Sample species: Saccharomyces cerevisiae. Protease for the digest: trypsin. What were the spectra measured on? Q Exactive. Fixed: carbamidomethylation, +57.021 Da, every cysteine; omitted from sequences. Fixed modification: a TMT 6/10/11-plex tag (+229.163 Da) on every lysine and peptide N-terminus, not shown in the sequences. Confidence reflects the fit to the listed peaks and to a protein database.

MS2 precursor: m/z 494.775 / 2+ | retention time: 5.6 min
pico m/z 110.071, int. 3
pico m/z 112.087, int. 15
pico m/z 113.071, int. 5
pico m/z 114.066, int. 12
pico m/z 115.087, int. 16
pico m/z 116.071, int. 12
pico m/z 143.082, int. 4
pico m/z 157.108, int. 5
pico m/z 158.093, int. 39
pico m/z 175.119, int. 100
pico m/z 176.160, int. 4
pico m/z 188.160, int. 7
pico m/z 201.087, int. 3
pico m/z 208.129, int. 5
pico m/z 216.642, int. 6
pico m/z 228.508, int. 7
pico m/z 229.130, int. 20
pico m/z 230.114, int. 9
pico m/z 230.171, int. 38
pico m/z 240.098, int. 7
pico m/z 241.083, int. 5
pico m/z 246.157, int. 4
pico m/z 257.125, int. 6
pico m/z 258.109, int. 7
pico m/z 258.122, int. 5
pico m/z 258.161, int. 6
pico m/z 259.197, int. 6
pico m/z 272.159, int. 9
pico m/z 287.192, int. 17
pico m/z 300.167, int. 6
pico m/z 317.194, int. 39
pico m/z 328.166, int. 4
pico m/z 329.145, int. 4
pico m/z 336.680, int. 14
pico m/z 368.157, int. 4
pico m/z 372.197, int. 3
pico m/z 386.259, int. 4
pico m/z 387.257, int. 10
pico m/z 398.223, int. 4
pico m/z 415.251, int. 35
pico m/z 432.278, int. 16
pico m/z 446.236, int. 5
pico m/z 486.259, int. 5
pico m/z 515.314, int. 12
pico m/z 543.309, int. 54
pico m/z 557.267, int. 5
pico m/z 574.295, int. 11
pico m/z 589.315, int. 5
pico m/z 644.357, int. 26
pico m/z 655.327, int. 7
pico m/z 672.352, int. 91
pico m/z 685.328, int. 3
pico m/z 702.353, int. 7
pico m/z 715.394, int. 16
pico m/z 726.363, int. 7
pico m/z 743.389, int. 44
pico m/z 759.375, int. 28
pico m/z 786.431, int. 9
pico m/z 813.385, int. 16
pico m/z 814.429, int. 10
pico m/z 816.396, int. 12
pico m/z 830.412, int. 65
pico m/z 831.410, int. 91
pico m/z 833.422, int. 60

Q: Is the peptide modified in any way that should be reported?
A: No.

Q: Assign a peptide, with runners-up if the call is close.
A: GQQEAAR
ID confidence: fairly high
Also possible: none close

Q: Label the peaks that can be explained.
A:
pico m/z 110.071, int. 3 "unknown"
pico m/z 112.087, int. 15 "immonium R-NH3"
pico m/z 113.071, int. 5 "unknown"
pico m/z 114.066, int. 12 "unknown"
pico m/z 115.087, int. 16 "int AA-CO"
pico m/z 116.071, int. 12 "unknown"
pico m/z 143.082, int. 4 "int AA"
pico m/z 157.108, int. 5 "y1-H2O"
pico m/z 158.093, int. 39 "y1-NH3"
pico m/z 175.119, int. 100 "y1"
pico m/z 176.160, int. 4 "unknown"
pico m/z 188.160, int. 7 "unknown"
pico m/z 201.087, int. 3 "int EA"
pico m/z 208.129, int. 5 "unknown"
pico m/z 216.642, int. 6 "unknown"
pico m/z 228.508, int. 7 "unknown"
pico m/z 229.130, int. 20 "y2-NH3"
pico m/z 230.114, int. 9 "int QE-CO"
pico m/z 230.171, int. 38 "whole tag"
pico m/z 240.098, int. 7 "int QE-H2O"
pico m/z 241.083, int. 5 "unknown"
pico m/z 246.157, int. 4 "y2"
pico m/z 257.125, int. 6 "int QQ"
pico m/z 258.109, int. 7 "int QE"
pico m/z 258.122, int. 5 "unknown"
pico m/z 258.161, int. 6 "unknown"
pico m/z 259.197, int. 6 "a1"
pico m/z 272.159, int. 9 "unknown"
pico m/z 287.192, int. 17 "b1"
pico m/z 300.167, int. 6 "y3-NH3"
pico m/z 317.194, int. 39 "y3"
pico m/z 328.166, int. 4 "unknown"
pico m/z 329.145, int. 4 "int QEA"
pico m/z 336.680, int. 14 "unknown"
pico m/z 368.157, int. 4 "unknown"
pico m/z 372.197, int. 3 "unknown"
pico m/z 386.259, int. 4 "unknown"
pico m/z 387.257, int. 10 "a2"
pico m/z 398.223, int. 4 "b2-NH3"
pico m/z 415.251, int. 35 "b2"
pico m/z 432.278, int. 16 "unknown"
pico m/z 446.236, int. 5 "y4"
pico m/z 486.259, int. 5 "precursor-NH3++"
pico m/z 515.314, int. 12 "a3"
pico m/z 543.309, int. 54 "b3"
pico m/z 557.267, int. 5 "y5-NH3"
pico m/z 574.295, int. 11 "y5"
pico m/z 589.315, int. 5 "unknown"
pico m/z 644.357, int. 26 "a4"
pico m/z 655.327, int. 7 "b4-NH3"
pico m/z 672.352, int. 91 "b4"
pico m/z 685.328, int. 3 "y6-NH3"
pico m/z 702.353, int. 7 "y6"
pico m/z 715.394, int. 16 "a5"
pico m/z 726.363, int. 7 "b5-NH3"
pico m/z 743.389, int. 44 "b5"
pico m/z 759.375, int. 28 "unknown"
pico m/z 786.431, int. 9 "a6"
pico m/z 813.385, int. 16 "unknown"
pico m/z 814.429, int. 10 "b6"
pico m/z 816.396, int. 12 "unknown"
pico m/z 830.412, int. 65 "unknown"
pico m/z 831.410, int. 91 "unknown"
pico m/z 833.422, int. 60 "unknown"

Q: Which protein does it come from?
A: Phosphoglycerate mutase 1 (GPM1, P00950), residues 32 to 38.

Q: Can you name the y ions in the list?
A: y1, y2, y3, y4, y5 and y6.

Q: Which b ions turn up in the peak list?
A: b1, b2, b3, b4, b5 and b6.